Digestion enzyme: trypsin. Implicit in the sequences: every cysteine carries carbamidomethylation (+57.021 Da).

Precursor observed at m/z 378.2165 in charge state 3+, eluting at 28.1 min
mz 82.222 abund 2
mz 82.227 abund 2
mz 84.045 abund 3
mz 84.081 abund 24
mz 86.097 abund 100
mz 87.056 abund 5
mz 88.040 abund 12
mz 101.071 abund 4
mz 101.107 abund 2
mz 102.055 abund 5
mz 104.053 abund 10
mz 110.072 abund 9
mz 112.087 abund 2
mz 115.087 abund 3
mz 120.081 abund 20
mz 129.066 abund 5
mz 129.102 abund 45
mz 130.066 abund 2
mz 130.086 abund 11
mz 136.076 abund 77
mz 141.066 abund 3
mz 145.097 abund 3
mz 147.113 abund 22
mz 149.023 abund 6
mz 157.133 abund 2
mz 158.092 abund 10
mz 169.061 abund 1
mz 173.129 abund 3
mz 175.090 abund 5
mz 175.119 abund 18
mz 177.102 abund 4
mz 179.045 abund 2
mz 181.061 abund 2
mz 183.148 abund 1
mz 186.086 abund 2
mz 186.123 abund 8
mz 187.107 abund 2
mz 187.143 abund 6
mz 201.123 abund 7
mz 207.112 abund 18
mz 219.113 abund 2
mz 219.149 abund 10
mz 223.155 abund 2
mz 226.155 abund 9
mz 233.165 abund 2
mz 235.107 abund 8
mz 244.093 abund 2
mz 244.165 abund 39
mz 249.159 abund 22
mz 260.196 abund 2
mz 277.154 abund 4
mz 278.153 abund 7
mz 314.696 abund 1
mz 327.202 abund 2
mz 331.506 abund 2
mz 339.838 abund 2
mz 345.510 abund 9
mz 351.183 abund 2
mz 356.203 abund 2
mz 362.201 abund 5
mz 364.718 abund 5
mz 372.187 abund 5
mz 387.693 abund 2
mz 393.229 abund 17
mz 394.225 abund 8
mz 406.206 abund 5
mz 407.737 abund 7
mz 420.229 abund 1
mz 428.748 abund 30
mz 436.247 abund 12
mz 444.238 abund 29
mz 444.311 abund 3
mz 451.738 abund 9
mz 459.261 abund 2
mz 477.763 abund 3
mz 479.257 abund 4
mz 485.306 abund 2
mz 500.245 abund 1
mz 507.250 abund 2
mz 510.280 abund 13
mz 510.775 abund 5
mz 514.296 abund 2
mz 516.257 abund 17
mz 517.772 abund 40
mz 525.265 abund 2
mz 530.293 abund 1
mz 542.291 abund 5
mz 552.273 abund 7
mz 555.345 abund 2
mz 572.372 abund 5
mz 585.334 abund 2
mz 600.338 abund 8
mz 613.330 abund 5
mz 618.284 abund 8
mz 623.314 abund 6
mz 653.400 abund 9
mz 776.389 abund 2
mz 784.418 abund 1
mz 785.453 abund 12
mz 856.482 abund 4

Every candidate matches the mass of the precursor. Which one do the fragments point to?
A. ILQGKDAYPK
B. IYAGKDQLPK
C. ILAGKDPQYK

B fits best. Matched b and y ions by option: 3 for A, 12 for B and 2 for C.

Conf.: high
Peak annotations:
  84.05 immonium Q-NH3
  84.08 immonium K-NH3
  86.10 immonium L/I
  88.04 immonium D
  101.07 immonium Q
  101.11 immonium K
  129.07 AG internal
  129.10 y1-H2O
  130.09 y1-NH3
  136.08 immonium Y
  147.11 y1
  186.12 GK internal
  207.11 YA-CO internal
  226.16 y2-H2O
  235.11 YA internal
  244.09 DQ internal
  244.17 y2
  249.16 a2
  277.15 b2
  356.20 y6-NH3²⁺
  364.72 y6²⁺
  372.19 KDQ internal
  393.23 y7²⁺
  420.23 y8-NH3²⁺
  428.75 y8²⁺
  485.31 y4
  510.28 y9²⁺
  600.34 y5
  776.39 b7
  785.45 y7
  856.48 y8